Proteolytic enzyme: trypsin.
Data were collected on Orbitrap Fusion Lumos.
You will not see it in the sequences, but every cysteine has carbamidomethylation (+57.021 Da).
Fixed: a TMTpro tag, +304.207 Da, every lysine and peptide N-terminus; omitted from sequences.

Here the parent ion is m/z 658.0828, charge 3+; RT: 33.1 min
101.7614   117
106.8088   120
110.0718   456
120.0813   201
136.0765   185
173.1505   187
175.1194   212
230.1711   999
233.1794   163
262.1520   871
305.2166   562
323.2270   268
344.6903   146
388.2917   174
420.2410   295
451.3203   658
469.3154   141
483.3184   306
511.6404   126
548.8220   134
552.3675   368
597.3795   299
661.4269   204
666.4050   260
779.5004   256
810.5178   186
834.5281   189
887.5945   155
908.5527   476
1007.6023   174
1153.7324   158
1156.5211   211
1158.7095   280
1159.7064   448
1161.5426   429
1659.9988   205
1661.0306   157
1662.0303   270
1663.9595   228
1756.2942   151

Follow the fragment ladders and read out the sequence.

Neutral mass 1971.227 Da (precursor m/z 658.0828, 3+).

With water plus a proton (19.018) as the starting point, the y ladder from the C-terminus reads:
y1 451.3203: +432.3025 = K(+304.21)
y2 552.3675: +101.0472 = T
y3 666.4050: +114.0375 = N
y4 779.5004: +113.0954 = L/I
y5 908.5527: +129.0523 = E
y6 1007.6023: +99.0496 = V
Beyond the last y ion, up to the whole peptide (MH+): 964.63 = a gap (residues unknown)

Together the steps give [964.63]VELNTK, with each open stretch written as its mass. Any L could be I.

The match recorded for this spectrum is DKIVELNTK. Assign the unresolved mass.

- [+304.2071]-DK[+304.2071]I: calculated 964.620, observed 964.63
Its calculated mass is 1971.219 Da, and the precursor gives 1971.227.

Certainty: near certain
Interpreted peaks:
| m/z | ion |
|---|---|
| 451.3203 | y1 |
| 552.3675 | y2 |
| 666.4050 | y3 |
| 779.5004 | y4 |
| 908.5527 | y5 |
| 1007.6023 | y6 |
| 420.2410 | b1 |
| 483.3184 | b3(2+) |
| 597.3795 | b5(2+) |
| 834.5281 | b2-H2O |
| 305.2166 | tag ion |